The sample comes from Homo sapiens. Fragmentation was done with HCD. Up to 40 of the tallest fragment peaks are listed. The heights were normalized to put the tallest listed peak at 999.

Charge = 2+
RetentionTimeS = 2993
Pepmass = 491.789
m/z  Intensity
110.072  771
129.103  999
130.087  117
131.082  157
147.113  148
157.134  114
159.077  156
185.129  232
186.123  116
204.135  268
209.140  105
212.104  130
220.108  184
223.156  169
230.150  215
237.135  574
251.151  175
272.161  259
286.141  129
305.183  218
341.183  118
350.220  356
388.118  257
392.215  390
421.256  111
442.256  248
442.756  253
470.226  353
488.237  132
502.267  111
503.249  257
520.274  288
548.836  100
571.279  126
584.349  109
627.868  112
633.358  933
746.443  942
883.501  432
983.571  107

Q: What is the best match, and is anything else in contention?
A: VHILQSTGK
Chance of being right: 0.99

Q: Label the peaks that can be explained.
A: 110.07 imm H, 129.10 y1-H2O+, 130.09 y1-NH3+, 131.08 TG-CO internal, 147.11 y1+, 159.08 TG internal, 186.12 y2-H2O+, 204.14 y2+, 209.14 a2+, 223.16 HI-CO internal, 237.14 b2+, 251.15 HI internal, 305.18 y3+, 350.22 b3+, 392.22 y4+, 442.26 y8++, 442.76 y8++ M+1, 502.27 y5-H2O+, 503.25 y5-NH3+, 520.27 y5+, 633.36 y6+, 746.44 y7+, 883.50 y8+

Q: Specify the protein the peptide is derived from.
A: Disabled homolog 2-interacting protein (DAB2IP, Q5VWQ8), residues 380 to 388 (other genes whose proteins hold it: 1).

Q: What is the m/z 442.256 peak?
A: m/z 442.256 is due to y8++, that is, the last 8 residues (HILQSTGK), charge 2+.

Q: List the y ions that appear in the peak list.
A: y1, y2, y3, y4, y5, y6, y7 and y8.

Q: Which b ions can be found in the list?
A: b2 and b3.